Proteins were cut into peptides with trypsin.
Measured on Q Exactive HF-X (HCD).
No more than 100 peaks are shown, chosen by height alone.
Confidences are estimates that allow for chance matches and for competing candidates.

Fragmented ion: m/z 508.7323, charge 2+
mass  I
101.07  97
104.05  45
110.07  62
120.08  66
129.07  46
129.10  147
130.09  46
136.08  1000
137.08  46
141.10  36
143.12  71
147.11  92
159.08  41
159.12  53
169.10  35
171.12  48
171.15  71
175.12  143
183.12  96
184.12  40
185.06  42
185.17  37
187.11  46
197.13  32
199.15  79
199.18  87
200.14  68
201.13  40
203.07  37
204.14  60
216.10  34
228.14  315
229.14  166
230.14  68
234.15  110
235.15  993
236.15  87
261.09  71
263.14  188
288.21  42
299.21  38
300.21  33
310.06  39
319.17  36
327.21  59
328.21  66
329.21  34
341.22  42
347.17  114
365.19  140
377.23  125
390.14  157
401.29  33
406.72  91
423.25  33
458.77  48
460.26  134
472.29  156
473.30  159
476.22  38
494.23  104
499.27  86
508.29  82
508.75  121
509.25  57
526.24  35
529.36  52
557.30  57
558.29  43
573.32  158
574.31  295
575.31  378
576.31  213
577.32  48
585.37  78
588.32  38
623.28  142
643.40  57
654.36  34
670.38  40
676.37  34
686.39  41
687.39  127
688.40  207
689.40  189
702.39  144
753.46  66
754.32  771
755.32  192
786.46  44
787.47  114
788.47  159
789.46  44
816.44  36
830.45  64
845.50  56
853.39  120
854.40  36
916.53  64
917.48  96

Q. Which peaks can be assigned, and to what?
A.
y1 +K: 147.11
y2 +S: 234.15
y3 +M: 365.19
y4 +E: 494.23
y5 +E: 623.28
y6 +M: 754.32
y7 +V: 853.39
b2 +YV: 263.14
y1-H2O: 129.10
y1-NH3: 130.09
y4-H2O: 476.22
a2: 235.15
int(MEE): 390.14
immonium M: 104.05
immonium Y: 136.08
immonium Y isotope: 137.08
a2 isotope: 236.15
y6 isotope: 755.32
y7 isotope: 854.40

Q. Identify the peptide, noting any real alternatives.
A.
* YVMEEMSK, probability 99%
Probable second peptide in the scan: VSQEILGDR (2+), giving y1 175.12, b2 187.11, y3 347.17, y4 460.26, b5 557.30, y6 702.39, y7 830.45, y8 917.48